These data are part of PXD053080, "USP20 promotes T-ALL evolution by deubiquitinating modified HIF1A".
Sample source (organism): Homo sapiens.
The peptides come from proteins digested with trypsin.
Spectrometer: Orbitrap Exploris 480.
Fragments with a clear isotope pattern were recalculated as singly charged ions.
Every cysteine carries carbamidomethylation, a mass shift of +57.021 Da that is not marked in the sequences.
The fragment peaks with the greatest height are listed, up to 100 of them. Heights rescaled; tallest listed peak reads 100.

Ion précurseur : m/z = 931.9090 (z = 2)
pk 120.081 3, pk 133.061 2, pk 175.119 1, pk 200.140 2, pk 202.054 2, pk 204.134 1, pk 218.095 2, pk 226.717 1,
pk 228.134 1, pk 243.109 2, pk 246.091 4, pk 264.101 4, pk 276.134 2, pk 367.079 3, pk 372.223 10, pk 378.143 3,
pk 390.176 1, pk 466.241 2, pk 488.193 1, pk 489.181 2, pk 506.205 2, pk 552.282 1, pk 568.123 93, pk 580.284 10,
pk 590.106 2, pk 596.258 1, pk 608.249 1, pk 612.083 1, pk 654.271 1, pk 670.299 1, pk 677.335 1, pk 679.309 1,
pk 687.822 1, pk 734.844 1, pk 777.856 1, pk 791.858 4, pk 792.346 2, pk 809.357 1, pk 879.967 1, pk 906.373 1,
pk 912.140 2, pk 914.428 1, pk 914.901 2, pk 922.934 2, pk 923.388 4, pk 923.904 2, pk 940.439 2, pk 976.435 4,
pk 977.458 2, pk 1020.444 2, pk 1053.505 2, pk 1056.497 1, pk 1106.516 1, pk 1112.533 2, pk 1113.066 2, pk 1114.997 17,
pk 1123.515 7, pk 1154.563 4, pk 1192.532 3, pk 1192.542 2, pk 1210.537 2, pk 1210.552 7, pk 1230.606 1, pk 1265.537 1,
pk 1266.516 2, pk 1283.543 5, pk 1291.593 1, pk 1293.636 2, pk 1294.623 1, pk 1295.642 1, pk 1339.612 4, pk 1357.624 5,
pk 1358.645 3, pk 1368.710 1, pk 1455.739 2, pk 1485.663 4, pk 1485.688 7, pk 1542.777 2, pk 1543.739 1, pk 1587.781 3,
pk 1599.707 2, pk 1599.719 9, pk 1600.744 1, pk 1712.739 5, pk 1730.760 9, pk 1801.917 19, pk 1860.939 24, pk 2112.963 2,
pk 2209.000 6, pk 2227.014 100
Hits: {"NLTHNPPSDFSFQNMN": "99%"}
PTMs: none; Elemental formula: C80H115N23O27S; Calculated monoisotopic mass: 1861.8053 Da; Error: -1.0 ppm; Explained intensity: 24%; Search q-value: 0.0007; From protein: Serine/threonine-protein kinase 38-like (STK38L, Q9Y2H1); Taxon: Homo sapiens
Peak identities: 120.081 imm. F; 133.061 y1; 200.140 a2; 228.134 b2; 246.091 y2-18; 264.101 y2; 378.143 y3; 390.176 internal-FQN; 466.241 b4; 488.193 y4-18; 489.181 y4-17; 506.205 y4; 580.284 b5; 670.299 b12-18(2+); 677.335 b6; 679.309 b12(2+); 791.858 b14-17(2+); 923.388 precursor-17(2+); 976.435 b9; 1123.515 b10; 1192.542 b11-18; 1210.552 b11; 1265.537 y11-18; 1266.516 y11-17; 1283.543 y11; 1339.612 b12-18; 1357.624 b12; 1485.663 b13; 1599.719 b14; 1712.739 b15-18; 1730.760 b15